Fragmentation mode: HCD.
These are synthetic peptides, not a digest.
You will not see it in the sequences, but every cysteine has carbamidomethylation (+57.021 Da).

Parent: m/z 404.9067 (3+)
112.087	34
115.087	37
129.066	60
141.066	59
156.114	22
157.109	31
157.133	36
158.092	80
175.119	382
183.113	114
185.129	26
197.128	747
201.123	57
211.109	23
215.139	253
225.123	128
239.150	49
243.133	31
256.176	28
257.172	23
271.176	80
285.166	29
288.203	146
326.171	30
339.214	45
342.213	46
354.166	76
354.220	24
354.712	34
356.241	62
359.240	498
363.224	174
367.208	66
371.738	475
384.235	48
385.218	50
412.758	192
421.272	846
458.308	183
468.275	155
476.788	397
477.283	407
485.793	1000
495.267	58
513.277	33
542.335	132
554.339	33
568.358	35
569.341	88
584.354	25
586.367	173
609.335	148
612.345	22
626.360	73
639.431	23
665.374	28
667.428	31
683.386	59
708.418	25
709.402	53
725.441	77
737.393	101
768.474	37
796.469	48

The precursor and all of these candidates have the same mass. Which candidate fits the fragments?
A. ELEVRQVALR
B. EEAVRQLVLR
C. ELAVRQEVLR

A = ELEVRQVALR. Tally of matched b and y ions: 10 for A, 3 for B and 6 for C.

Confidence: 99%
Interpreted peaks:
* 112.087 = R-NH3 immonium
* 157.109 = y1-H2O
* 157.133 = AL-CO internal
* 158.092 = y1-NH3
* 175.119 = y1
* 185.129 = AL internal
* 215.139 = a2
* 225.123 = b2-H2O
* 243.133 = b2
* 256.176 = VR internal
* 257.172 = RQ-CO internal
* 271.176 = y2-NH3
* 285.166 = RQ internal
* 288.203 = y2
* 342.213 = y3-NH3
* 354.166 = b3-H2O
* 359.240 = y3
* 363.224 = y6-NH3++
* 367.208 = EVR-H2O internal
* 371.738 = y6++
* 384.235 = VRQ internal
* 385.218 = EVR internal
* 412.758 = y7-NH3++
* 421.272 = y7++
* 458.308 = y4
* 476.788 = y8-H2O++
* 477.283 = y8-NH3++
* 485.793 = y8++
* 513.277 = EVRQ internal
* 542.335 = y9++
* 569.341 = y5-NH3
* 586.367 = y5
* 609.335 = b5-H2O
* 725.441 = y6-NH3
* 737.393 = b6-H2O